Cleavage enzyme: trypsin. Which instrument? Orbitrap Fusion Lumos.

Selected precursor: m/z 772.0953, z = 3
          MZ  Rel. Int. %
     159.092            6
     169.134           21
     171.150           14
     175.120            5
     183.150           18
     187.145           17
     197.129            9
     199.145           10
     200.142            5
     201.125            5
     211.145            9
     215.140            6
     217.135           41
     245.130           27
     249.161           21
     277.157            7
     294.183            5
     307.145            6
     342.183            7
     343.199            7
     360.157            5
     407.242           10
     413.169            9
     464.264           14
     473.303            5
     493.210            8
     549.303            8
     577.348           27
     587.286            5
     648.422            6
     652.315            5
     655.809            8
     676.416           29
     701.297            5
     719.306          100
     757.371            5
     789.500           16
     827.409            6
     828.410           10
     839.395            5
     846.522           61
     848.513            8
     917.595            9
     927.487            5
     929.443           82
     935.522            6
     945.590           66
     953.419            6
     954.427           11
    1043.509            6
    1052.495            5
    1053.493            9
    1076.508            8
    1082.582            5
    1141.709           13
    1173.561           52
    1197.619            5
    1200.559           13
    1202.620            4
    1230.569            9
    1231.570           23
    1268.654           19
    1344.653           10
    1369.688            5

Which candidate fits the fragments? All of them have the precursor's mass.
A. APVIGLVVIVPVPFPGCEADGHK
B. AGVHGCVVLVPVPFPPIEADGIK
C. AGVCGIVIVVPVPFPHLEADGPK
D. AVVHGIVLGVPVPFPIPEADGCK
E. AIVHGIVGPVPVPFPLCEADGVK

D, i.e. AVVHGIVLGVPVPFPIPEADGCK. b and y ions matched in the spectrum: 0 for A, 1 for B, 0 for C, 18 for D and 0 for E.

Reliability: confident, 99%
Assignments: {"719.306": "y7", "929.443": "y9", "945.590": "b10", "846.522": "b9", "1173.561": "y11", "217.135": "int. PF-28", "676.416": "b7", "577.348": "b6", "245.130": "int. PF", "169.134": "int. VP-28", "183.150": "int. PI-28", "789.500": "b8", "171.150": "int. VV-28", "464.264": "b5", "1141.709": "b12", "199.145": "int. VV", "407.242": "b4", "197.129": "int. VP", "917.595": "a10", "211.145": "int. PI", "413.169": "int. PEAD", "1076.508": "y10", "493.210": "y5", "342.183": "int. PFP", "307.145": "y3", "648.422": "a7", "587.286": "y11^2", "701.297": "y7-18", "360.157": "y7^2", "1369.688": "y13", "473.303": "b10^2", "294.183": "int. PVP"}